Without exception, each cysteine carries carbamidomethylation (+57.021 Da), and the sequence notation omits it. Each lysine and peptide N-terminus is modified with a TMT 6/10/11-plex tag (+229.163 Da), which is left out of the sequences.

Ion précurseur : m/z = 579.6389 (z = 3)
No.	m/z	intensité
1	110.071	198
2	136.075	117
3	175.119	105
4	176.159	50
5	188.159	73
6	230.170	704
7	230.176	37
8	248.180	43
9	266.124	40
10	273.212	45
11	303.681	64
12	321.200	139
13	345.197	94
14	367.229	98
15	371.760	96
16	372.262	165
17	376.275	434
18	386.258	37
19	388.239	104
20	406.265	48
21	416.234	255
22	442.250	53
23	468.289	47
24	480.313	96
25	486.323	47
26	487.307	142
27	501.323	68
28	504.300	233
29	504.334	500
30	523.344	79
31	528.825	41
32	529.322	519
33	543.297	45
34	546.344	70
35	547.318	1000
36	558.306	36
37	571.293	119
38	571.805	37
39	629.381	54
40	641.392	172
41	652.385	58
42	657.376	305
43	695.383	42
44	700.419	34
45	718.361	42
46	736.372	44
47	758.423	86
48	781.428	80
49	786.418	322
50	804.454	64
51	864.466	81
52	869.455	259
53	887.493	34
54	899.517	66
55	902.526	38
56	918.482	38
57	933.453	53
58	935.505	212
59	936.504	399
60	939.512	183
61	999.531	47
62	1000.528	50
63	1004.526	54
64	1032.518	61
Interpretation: DALQEM(ox)YHQK (prob. 99%)
Modified residues: oxidation on M6
Molecular formula: C70[13C]8H123N17[15N]2O23S
Matched intensity: 53%
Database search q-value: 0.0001
From protein: 1-acylglycerol-3-phosphate O-acyltransferase 3 (AGPAT3, A0A287A835)
Position in protein: 282-291
Organism: Sus scrofa
Observed mass: 1735.895 Da
Fragment ions:
- imm. H, 110.071
- imm. Y, 136.075
- intact tag, 230.170
- y3²⁺, 321.200
- b1, 345.197
- y1, 376.275
- a2, 388.239
- b2, 416.234
- y2-H2O, 486.323
- y2-NH3, 487.307
- a3, 501.323
- y2, 504.334
- b3, 529.322
- precursor-CH4SO³⁺, 558.306
- a4, 629.381
- y3, 641.392
- b4, 657.376
- a5, 758.423
- b5, 786.418
- y4, 804.454
- b6-CH4SO, 869.455
- y5-CH4SO, 887.493
- b6, 933.453
- b7-CH4SO, 1032.518

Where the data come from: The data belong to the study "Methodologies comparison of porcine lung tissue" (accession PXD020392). Species of origin: Sus scrofa domesticus. Digested with trypsin. Recorded with HCD fragmentation (instrument: Orbitrap Fusion Lumos).